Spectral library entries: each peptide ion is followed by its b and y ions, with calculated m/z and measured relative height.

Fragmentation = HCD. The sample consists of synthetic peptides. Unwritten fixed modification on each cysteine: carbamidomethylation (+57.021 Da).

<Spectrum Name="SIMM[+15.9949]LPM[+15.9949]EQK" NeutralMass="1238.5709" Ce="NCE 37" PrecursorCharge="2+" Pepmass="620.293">
<Mz>648.302 201.123 761.386 332.164 147.113 275.171 479.199 908.422 404.214 551.249 1039.462</Mz>
<y>999 500 340 210 190 140 140 120 90 90 40</y>
<ion>"y5" "b2" "y6" "b3" "y1" "y2" "b4" "y7" "y3" "y4" "y8"</ion>
</Spectrum>

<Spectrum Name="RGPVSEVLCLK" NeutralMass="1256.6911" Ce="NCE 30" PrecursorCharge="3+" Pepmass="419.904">
<Mz>420.228 626.326 533.312 410.251 632.380 214.130 497.283 260.197 147.113 761.423 725.394 848.455 311.183 267.159 316.694 249.145 156.095</Mz>
<y>999 899 879 709 529 519 290 240 200 150 120 120 100 40 40 30 10</y>
<ion>"y3" "b6" "y4" "b4" "y5" "b2" "b5" "y2" "y1" "y6" "b7" "y7" "b3" "y4 2+" "y5 2+" "b5 2+" "b3 2+"</ion>
</Spectrum>

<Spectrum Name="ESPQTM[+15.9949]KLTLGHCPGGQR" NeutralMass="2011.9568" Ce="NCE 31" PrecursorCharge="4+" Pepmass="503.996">
<Mz>514.273 541.762 599.635 598.304 674.304 257.640 491.238 524.598 434.696 337.656 417.220 662.351 175.119 406.185 567.284 868.384 217.082 786.393 360.199 490.915 670.337 466.231 628.645 735.869 850.422</Mz>
<y>999 330 330 280 230 200 180 180 150 120 100 100 80 80 70 60 50 50 30 30 30 20 20 20 20</y>
<ion>"y5" "y10 2+" "y16 3+" "y11 2+" "y6" "y5 2+" "y9 2+" "y14 3+" "y8 2+" "y6 2+" "y4" "y12 2+" "y1" "y7 2+" "y15 3+" "y8" "b2" "y14 2+" "y3" "y13 3+" "b12 2+" "b8 2+" "y17 3+" "y13 2+" "y15 2+"</ion>
</Spectrum>

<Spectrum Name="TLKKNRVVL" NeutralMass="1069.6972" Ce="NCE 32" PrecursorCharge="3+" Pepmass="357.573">
<Mz>728.478 600.383 132.102 428.790 371.240 300.695 420.774 470.309 485.332 215.139 486.340 856.573 231.170 364.742 741.473</Mz>
<y>999 799 509 450 400 360 250 200 130 100 100 90 80 40 30</y>
<ion>"y6" "y5" "y1" "y7 2+" "b6 2+" "y5 2+" "b7 2+" "b8 2+" "y8 2+" "b2" "y4" "y7" "y2" "y6 2+" "b6"</ion>
</Spectrum>

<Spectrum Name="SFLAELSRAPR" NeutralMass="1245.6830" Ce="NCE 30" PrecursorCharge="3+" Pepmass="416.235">
<Mz>506.799 450.257 235.108 350.217 414.738 580.333 175.119 272.172 343.209</Mz>
<y>999 440 100 60 60 50 20 20 20</y>
<ion>"y9 2+" "y8 2+" "b2" "y6 2+" "y7 2+" "y10 2+" "y1" "y2" "y3"</ion>
</Spectrum>

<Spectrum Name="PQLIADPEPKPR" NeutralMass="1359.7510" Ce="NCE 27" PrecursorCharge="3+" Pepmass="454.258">
<Mz>362.211 497.319 638.351 226.119 249.163 339.203 723.415 568.327 452.287 511.785 455.243 272.172 909.479 523.324 626.362 632.356 400.267 419.725 838.442 175.119 864.446 1022.563</Mz>
<y>999 909 450 280 230 190 180 150 90 90 70 60 60 40 40 40 30 30 30 10 10 10</y>
<ion>"y6 2+" "y4" "b6" "b2" "y4 2+" "b3" "y6" "y10 2+" "b4" "y9 2+" "y8 2+" "y2" "y8" "b5" "y5" "y11 2+" "y3" "y7 2+" "y7" "y1" "b8" "y9"</ion>
</Spectrum>

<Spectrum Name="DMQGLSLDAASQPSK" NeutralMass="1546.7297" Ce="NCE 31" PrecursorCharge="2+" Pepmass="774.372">
<Mz>331.198 1003.505 1173.611 803.389 432.155 916.473 688.362 546.288 247.075 617.325 1116.589 375.133 545.239 234.145 147.113 459.256 632.271 1301.670 651.338 860.382 931.419 1002.456</Mz>
<y>999 999 579 490 460 330 310 280 230 190 180 140 120 110 90 60 50 50 20 20 20 20</y>
<ion>"y3" "y10" "y12" "y8" "b4" "y9" "y7" "y5" "b2" "y6" "y11" "b3" "b5" "y2" "y1" "y4" "b6" "y13" "y13 2+" "b8" "b9" "b10"</ion>
</Spectrum>

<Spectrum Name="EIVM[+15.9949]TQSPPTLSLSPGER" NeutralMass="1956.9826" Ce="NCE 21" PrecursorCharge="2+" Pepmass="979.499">
<Mz>1153.621 458.236 1240.653 805.376 545.268 745.384 858.435 718.344 808.901 1500.761 489.238 1368.712 1469.759 1213.613 590.285 658.352 1056.568 1413.729 175.119 577.314 243.134 342.202 1100.529 735.383 902.429 1616.795</Mz>
<y>999 609 430 420 370 320 240 180 160 140 120 100 100 90 80 80 80 70 60 60 30 30 30 20 20 20</y>
<ion>"y11" "y4" "y12" "b7" "y5" "y7" "y16 2+" "b6" "y15 2+" "b14" "b4" "y13" "y14" "b11" "b5" "y6" "y10" "b13" "y1" "y11 2+" "b2" "b3" "b10" "y14 2+" "b8" "y15"</ion>
</Spectrum>

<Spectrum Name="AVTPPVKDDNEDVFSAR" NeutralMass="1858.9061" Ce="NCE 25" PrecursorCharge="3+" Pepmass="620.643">
<Mz>794.884 746.357 845.408 171.113 480.257 272.160 694.352 579.325 333.188 823.394 648.297 641.302 697.831 1281.596 240.632 246.156 290.166 937.437</Mz>
<y>999 430 400 350 290 190 140 110 70 50 30 20 20 20 10 10 10 10</y>
<ion>"y14 2+" "y13 2+" "y15 2+" "b2" "y4" "b3" "y6" "y5" "y3" "y7" "y11 2+" "b12 2+" "y12 2+" "b12" "y4 2+" "y2" "y5 2+" "y8"</ion>
</Spectrum>

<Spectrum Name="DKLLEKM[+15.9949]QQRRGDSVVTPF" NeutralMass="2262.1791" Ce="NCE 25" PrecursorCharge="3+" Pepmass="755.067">
<Mz>263.139 1001.031 950.507 364.187 953.994 1010.536 807.923 832.930 897.452 900.973 244.129</Mz>
<y>999 870 240 130 74 74 55 37 37 37 19</y>
<ion>"y2" "b17 2+" "b16 2+" "y3" "y16 2+" "y17 2+" "b13 2+" "y14 2+" "y15 2+" "b15 2+" "b2"</ion>
</Spectrum>

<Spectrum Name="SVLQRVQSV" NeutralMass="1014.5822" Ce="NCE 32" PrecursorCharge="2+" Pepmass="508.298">
<Mz>829.489 716.405 187.108 811.478 205.118 588.346 118.086 584.352 683.420 300.192 415.248 898.510 333.177 406.243</Mz>
<y>999 410 340 230 220 170 90 90 80 30 30 30 20 20</y>
<ion>"y7" "y6" "b2" "b7" "y2" "y5" "y1" "b5" "b6" "b3" "y7 2+" "b8" "y3" "b7 2+"</ion>
</Spectrum>

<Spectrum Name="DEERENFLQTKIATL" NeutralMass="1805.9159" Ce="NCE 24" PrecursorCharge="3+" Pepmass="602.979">
<Mz>920.374 774.472 646.413 460.691 132.102 787.894 773.306 233.150 1033.458 838.418 517.233 781.930 545.366 752.376 387.157 387.740 887.556 245.077 444.282 1161.517 581.262 631.786 304.187 659.263 1262.565 417.271 517.816 530.221 695.833 717.409 846.452</Mz>
<y>999 976 590 545 329 295 284 250 250 216 182 136 125 125 114 102 91 79 79 68 57 45 34 34 34 23 23 23 23 23 11</y>
<ion>"b7" "y7" "y6" "b7 2+" "y1" "b13 2+" "b6" "y2" "b8" "b14 2+" "b8 2+" "y13 2+" "y5" "b12 2+" "b6 2+" "y7 2+" "y8" "b2" "y8 2+" "b9" "b9 2+" "b10 2+" "y3" "b5" "b10" "y4" "y9 2+" "b4" "b11 2+" "y12 2+" "y14 2+"</ion>
</Spectrum>